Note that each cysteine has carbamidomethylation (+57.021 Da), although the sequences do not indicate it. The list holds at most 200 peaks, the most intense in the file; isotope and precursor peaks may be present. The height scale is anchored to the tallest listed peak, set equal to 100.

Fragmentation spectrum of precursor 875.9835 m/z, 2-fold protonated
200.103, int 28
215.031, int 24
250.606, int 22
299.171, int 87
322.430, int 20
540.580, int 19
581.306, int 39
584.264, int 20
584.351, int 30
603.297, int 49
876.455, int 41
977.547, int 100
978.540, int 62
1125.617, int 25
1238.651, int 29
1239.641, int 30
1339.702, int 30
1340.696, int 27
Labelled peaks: 581.306 = y5, 977.547 = y8, 1238.651 = y10, 1339.702 = y11, 299.171 = b3, 200.103 = int(AQ), 1340.696 = y11+i
Putative peptide: VAQLTNFPK[Lactyl]VATSFR (0.40) / none of these (0.60)

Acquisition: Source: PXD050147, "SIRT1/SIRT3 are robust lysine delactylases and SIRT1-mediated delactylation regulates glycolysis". Organism: Homo sapiens. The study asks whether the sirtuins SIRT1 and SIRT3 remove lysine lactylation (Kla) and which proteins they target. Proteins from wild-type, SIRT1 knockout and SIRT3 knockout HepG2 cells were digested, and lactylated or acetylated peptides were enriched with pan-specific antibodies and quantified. HepG2 cell lysates were digested in solution with trypsin. Peptides were enriched with pan anti-Kla or pan anti-Kac antibody beads in NETN buffer, eluted with 0.1% TFA, and analysed label-free on a Q Exactive HF. Sample details: strain: HepG2; material: cells; health: hepatoblastoma; genotype: wild type; extract: lysine lactylation peptide enrichment (pan anti-Kla). The digest was prepared with trypsin. Instrument: Q Exactive HF; fragmentation: HCD.